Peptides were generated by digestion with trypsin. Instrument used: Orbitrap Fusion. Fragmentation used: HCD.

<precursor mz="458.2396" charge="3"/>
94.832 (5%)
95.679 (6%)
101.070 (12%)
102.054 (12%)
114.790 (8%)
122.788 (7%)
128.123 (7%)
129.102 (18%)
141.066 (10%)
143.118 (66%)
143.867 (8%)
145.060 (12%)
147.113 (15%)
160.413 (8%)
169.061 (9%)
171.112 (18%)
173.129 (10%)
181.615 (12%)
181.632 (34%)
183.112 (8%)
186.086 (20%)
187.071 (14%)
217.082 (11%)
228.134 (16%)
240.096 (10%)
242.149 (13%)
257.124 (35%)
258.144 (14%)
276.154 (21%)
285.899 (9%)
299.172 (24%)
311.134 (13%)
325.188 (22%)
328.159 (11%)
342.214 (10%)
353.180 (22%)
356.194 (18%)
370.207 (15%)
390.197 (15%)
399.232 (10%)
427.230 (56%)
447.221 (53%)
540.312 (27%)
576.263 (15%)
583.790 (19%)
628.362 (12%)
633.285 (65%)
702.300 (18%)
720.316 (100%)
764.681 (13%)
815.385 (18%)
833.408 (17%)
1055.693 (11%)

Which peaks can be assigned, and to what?
147.11: y1, 276.15: y2, 390.20: y3, 447.22: y4, 576.26: y5, 633.29: y6, 720.32: y7, 833.41: y8, 171.11: b2, 299.17: b3, 356.19: b4, 427.23: b5, 540.31: b6, 129.10: y1-H2O, 258.14: y2-H2O, 702.30: y7-H2O, 815.39: y8-H2O, 143.12: a2, 399.23: a5, 145.06: SG internal, 169.06: GE-H2O internal, 186.09: QG internal, 187.07: GE internal, 228.13: VQ internal, 242.15: GAI internal, 257.12: QGA internal, 370.21: QGAI internal, 101.07: immonium Q, 102.05: immonium E

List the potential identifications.
AVQGAILSGEGNEK 0.99

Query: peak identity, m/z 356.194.
m/z 356.194 corresponds to b4, i.e. the first 4 residues (AVQG), charge 1+.